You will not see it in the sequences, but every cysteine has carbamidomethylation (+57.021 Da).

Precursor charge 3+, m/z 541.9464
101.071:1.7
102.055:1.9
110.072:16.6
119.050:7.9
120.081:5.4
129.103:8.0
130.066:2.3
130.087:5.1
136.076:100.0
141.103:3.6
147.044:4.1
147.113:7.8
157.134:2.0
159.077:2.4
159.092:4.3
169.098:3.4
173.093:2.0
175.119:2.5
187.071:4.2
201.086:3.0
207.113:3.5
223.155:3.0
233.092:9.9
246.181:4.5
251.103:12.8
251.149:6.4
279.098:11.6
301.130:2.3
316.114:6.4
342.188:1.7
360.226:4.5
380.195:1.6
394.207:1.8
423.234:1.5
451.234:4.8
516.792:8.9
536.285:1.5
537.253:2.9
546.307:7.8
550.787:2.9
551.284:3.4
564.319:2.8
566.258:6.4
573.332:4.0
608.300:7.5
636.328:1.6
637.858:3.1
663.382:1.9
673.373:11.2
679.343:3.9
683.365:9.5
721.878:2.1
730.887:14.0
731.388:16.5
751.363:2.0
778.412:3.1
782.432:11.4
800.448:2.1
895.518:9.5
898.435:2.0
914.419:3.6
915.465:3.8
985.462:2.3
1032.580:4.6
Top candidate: YDAELHIVHWNVK (prob. 0.99)
PTMs: none; Explained intensity: 75%; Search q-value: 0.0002; Precursor neutral mass: 1622.817 Da
Marked peaks:
101.071:1.7 <n/a>
102.055:1.9 <immonium E>
110.072:16.6 <immonium H>
119.050:7.9 <n/a>
120.081:5.4 <n/a>
129.103:8.0 <y1-H2O>
130.066:2.3 <n/a>
130.087:5.1 <y1-NH3>
136.076:100.0 <immonium Y>
141.103:3.6 <n/a>
147.044:4.1 <n/a>
147.113:7.8 <y1>
157.134:2.0 <n/a>
159.077:2.4 <int. DA-CO>
159.092:4.3 <immonium W>
169.098:3.4 <n/a>
173.093:2.0 <int. AE-CO>
175.119:2.5 <n/a>
187.071:4.2 <int. DA>
201.086:3.0 <int. AE>
207.113:3.5 <n/a>
223.155:3.0 <int. LH-CO>
233.092:9.9 <n/a>
246.181:4.5 <y2>
251.103:12.8 <a2>
251.149:6.4 <int. LH>
279.098:11.6 <b2>
301.130:2.3 <int. WN>
316.114:6.4 <int. DAE>
342.188:1.7 <y5 2+>
360.226:4.5 <y3>
380.195:1.6 <int. ELH>
394.207:1.8 <n/a>
423.234:1.5 <n/a>
451.234:4.8 <int. AELH>
516.792:8.9 <y8 2+>
536.285:1.5 <n/a>
537.253:2.9 <n/a>
546.307:7.8 <y4>
550.787:2.9 <n/a>
551.284:3.4 <n/a>
564.319:2.8 <n/a>
566.258:6.4 <n/a>
573.332:4.0 <y9 2+>
608.300:7.5 <n/a>
636.328:1.6 <n/a>
637.858:3.1 <y10 2+>
663.382:1.9 <n/a>
673.373:11.2 <y11 2+>
679.343:3.9 <n/a>
683.365:9.5 <y5>
721.878:2.1 <y12-H2O 2+>
730.887:14.0 <y12 2+>
731.388:16.5 <y12 2+ isotope>
751.363:2.0 <n/a>
778.412:3.1 <n/a>
782.432:11.4 <y6>
800.448:2.1 <n/a>
895.518:9.5 <y7>
898.435:2.0 <n/a>
914.419:3.6 <n/a>
915.465:3.8 <n/a>
985.462:2.3 <n/a>
1032.580:4.6 <y8>

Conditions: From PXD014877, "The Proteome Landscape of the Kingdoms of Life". Conditions of this sample: organism: Gallus gallus; fraction: high-pH fraction 7. Protease: trypsin. Instrument and fragmentation method: Q Exactive, HCD.